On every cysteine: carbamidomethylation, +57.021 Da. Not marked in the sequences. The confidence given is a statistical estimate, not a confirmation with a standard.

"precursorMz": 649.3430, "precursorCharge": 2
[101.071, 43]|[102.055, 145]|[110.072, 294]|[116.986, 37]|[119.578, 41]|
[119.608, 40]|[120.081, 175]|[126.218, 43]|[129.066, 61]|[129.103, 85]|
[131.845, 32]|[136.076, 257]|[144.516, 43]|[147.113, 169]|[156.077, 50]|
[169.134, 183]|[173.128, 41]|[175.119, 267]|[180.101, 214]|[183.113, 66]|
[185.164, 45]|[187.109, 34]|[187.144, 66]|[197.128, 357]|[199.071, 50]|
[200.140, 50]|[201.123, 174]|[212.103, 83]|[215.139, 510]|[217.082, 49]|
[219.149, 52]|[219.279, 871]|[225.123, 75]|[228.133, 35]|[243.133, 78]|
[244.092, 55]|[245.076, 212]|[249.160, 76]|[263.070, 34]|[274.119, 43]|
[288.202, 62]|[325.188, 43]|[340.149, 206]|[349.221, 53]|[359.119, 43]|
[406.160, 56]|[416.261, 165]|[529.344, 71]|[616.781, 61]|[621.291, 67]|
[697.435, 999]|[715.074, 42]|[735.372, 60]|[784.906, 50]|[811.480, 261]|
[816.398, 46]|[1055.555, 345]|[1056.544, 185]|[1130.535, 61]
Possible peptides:
1. EIDENPAIQLR: almost certain
Theoretical neutral mass: 1296.6674 Da; Precursor mass error: +3.1 ppm; Intensity explained: 41%; Bonds covered: 7 of 10; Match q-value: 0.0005; From protein: Muscle-specific protein 300 kDa (Msp300, M9MRD1); Residues: 2516-2526; Residues the ladder does not order: E1-I2, D3-E4, P6-A7
Identified fragments: 175.12 = y1 | 288.20 = y2 | 416.26 = y3 | 529.34 = y4 | 697.44 = y6 | 349.22 = y6^2 | 811.48 = y7 | 1055.56 = y9 | 243.13 = b2 | 225.12 = b2-18 | 340.15 = b3-18 | 102.06 = a1 | 215.14 = a2 | 359.12 = internal DEN | 101.07 = imm. Q

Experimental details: Sampled organism(s): Drosophila melanogaster. Conditions of this sample: material: flight muscle. Protease: trypsin. Recorded with HCD fragmentation (instrument: Q Exactive HF).